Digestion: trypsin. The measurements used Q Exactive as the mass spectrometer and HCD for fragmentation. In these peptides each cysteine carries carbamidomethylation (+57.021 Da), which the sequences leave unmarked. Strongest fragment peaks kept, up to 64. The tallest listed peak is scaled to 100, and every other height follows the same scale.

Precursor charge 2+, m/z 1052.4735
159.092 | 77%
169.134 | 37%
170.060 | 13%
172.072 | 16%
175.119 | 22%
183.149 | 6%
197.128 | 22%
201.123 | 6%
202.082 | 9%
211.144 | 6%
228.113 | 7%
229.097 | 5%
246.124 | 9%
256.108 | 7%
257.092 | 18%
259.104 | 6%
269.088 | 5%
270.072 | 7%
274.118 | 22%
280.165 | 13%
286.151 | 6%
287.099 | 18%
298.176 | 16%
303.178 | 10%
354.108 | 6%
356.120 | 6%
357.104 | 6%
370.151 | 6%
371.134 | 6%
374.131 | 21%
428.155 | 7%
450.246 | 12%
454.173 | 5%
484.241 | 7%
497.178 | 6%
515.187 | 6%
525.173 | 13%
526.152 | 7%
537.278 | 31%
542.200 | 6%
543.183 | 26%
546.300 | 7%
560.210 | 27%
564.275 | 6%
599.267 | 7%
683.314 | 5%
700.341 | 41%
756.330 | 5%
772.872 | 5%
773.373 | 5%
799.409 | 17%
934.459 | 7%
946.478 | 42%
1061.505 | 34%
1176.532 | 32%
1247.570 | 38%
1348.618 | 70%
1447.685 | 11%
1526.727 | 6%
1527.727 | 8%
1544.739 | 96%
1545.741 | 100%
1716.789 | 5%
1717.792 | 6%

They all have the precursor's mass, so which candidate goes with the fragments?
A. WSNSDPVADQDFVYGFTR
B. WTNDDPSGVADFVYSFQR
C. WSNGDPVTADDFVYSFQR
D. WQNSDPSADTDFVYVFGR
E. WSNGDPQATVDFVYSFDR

(C)
Matched ions (b and y): 4 for A, 8 for B, 18 for C, 1 for D and 7 for E.

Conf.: firm, 99%
Labelled peaks:
  175.12 y1
  303.18 y2
  450.25 y3
  537.28 y4
  700.34 y5
  799.41 y6
  946.48 y7
  1061.51 y8
  1176.53 y9
  1247.57 y10
  1348.62 y11
  1447.69 y12
  1544.74 y13
  772.87 y13^2+
  1716.79 y15
  274.12 b2
  560.21 b5
  756.33 b7
  286.15 y2-NH3
  683.31 y5-NH3
  1526.73 y13-H2O
  256.11 b2-H2O
  370.15 b3-H2O
  371.13 b3-NH3
  428.16 b4-NH3
  542.20 b5-H2O
  543.18 b5-NH3
  246.12 a2
  169.13 internal PV-CO
  172.07 internal NG
  197.13 internal PV
  201.12 internal VT
  202.08 internal SN
  259.10 internal SNG
  280.17 internal PVT-H2O
  287.10 internal NGD
  298.18 internal PVT
  374.13 internal SNGD
  484.24 internal PVTAD
  599.27 internal PVTADD
  159.09 Imm-W
  773.37 y13^2+ 13C
  1527.73 y13-H2O 13C
  1545.74 y13 13C
  1717.79 y15 13C